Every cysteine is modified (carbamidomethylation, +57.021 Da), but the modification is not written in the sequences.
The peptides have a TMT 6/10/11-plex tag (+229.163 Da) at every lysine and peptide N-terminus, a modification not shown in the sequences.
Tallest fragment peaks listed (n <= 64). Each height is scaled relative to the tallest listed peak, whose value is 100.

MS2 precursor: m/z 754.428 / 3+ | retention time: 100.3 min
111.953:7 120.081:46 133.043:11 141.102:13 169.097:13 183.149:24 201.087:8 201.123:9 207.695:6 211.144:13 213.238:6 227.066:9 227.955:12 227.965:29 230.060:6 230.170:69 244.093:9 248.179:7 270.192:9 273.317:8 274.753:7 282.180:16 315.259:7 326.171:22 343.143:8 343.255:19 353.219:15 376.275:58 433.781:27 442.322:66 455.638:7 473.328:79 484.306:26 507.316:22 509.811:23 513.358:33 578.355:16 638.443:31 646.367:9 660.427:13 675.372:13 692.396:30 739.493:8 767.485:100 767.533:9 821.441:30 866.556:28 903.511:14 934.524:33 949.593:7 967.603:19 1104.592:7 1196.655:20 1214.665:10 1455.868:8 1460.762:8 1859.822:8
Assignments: 133.043 immonium C(cam), 201.123 int. VT, 230.170 tag ion, 244.093 int. EN, 315.259 a1, 326.171 int. PVE, 343.255 b1, 376.275 y1, 442.322 b2, 507.316 y2, 578.355 y3, 638.443 b4, 675.372 y4-NH3, 692.396 y4, 739.493 a5, 767.485 b5, 821.441 y5, 866.556 b6, 934.524 y6, 949.593 b7-H2O, 967.603 b7, 1196.655 b9-H2O, 1214.665 b9
Ranked matches:
#1 IVPVEVTCSLLENAMK (99%)
Monoisotopic mass: 2260.2577 Da | Bond coverage: 13 of 15 | Protein: adenylate kinase (Cmpk, Q8IGD0) | Location: 173-188 | Taxon: Drosophila melanogaster | Stretches of unproven order: P3-V4, C8-S9

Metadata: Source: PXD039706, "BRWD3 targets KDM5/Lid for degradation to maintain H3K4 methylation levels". The sample derives from Drosophila melanogaster. Sample details: material: embryos; time: 18-24 h after egg laying; extract: anti-HA immunoprecipitation; mixed conditions: BRWD3-HA IP and Oregon-R control IP, 3 replicates each. Proteolysis was carried out with trypsin. Note that the data were acquired on Orbitrap Fusion with HCD fragmentation.